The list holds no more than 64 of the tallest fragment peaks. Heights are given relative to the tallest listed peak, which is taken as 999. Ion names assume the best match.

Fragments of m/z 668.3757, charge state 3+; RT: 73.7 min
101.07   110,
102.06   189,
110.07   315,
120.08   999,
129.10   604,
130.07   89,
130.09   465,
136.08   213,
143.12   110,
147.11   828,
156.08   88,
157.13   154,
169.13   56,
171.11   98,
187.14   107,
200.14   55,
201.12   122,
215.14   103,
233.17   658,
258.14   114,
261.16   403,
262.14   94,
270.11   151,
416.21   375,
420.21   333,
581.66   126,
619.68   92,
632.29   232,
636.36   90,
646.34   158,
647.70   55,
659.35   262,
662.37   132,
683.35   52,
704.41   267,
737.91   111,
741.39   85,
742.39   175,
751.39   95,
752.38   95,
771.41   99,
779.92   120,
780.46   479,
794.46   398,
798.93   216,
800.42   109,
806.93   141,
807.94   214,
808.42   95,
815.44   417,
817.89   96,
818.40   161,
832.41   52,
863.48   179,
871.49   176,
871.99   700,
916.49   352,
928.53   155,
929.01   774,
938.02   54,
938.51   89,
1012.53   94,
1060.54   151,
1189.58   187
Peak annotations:
m/z 102.06: imm E
m/z 120.08: imm F
m/z 129.10: y1-H2O
m/z 130.09: y1-NH3
m/z 136.08: imm Y
m/z 143.12: int LG-CO
m/z 147.11: y1
m/z 171.11: int LG
m/z 233.17: a2
m/z 261.16: b2
m/z 262.14: y2
m/z 270.11: int PGD
m/z 416.21: y4
m/z 581.66: y16(3+)
m/z 636.36: y11(2+)
m/z 662.37: p-H2O(3+)
m/z 737.91: b13(2+)
m/z 771.41: y14-NH3(2+)
m/z 779.92: y14(2+)
m/z 794.46: b14(2+)
m/z 806.93: y15-NH3(2+)
m/z 815.44: y15(2+)
m/z 863.48: y16-NH3(2+)
m/z 871.49: b16(2+)
m/z 871.99: y16(2+)
m/z 928.53: y17(2+)
m/z 929.01: b17(2+)
Best match: FLIATGERPRYLGIPGDK
Certainty: secure, 99%
Calculated mass: 2002.1000 Da | Precursor error: +2.6 ppm | Organism: Mus musculus | Residues the ladder does not order: T5-E7, R8-G13, P15-G16

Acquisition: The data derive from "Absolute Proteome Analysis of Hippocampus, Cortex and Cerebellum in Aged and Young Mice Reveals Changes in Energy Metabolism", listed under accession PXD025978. Sample: Mus musculus. The sample: strain: C57BL/10J; extract: SDS lysate, MED FASP LysC and trypsin digest. The protease used was trypsin. Spectra were recorded on Q Exactive HF using HCD fragmentation.